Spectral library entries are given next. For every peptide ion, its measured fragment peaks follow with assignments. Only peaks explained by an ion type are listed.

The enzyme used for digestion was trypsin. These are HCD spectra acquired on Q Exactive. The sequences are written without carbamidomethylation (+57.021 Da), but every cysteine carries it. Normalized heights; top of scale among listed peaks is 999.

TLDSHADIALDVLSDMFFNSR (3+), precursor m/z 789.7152
(173.128 38) "int. LS-CO"
(175.119 126) "y1"
(183.113 34) "int. LS-H2O"
(185.128 68) "int. IA"
(185.164 53) "int. VL-CO"
(187.107 85) "int. DV-CO"
(187.144 191) "a2"
(201.123 93) "int. LS"
(213.159 67) "int. VL"
(215.102 51) "int. DV"
(215.139 140) "b2"
(229.118 138) "int. LD"
(262.150 94) "y2"
(298.139 46) "int. LDS-H2O"
(300.155 155) "int. ADI"
(316.150 64) "int. LDS"
(328.186 54) "int. LDV"
(334.106 50) "int. SDM"
(359.167 52) "y3-NH3"
(376.193 150) "y3"
(411.161 36) "int. DSHA"
(453.718 60) "b9-H2O(2+)"
(462.724 71) "b9(2+)"
(506.233 41) "y4-NH3"
(523.262 394) "y4"
(526.261 62) "a5"
(554.255 71) "b5"
(576.780 332) "b11(2+)"
(625.293 104) "b6"
(670.330 449) "y5"
(722.304 38) "b7-H2O"
(740.319 260) "b7"
(801.369 504) "y6"
(825.409 45) "a8"
(835.392 53) "b8-H2O"
(853.404 364) "b8"
(906.428 42) "b9-H2O"
(916.397 410) "y7"
(924.440 476) "b9"
(985.416 59) "y8-H2O"
(986.410 64) "y8-NH3"
(1003.429 999) "y8"
(1037.528 106) "b10"
(1098.499 51) "y9-H2O"
(1116.513 434) "y9"
(1152.552 900) "b11"
(1215.583 51) "y10"
(1251.620 233) "b12"
(1330.607 76) "y11"
Confidence: almost certain, 99%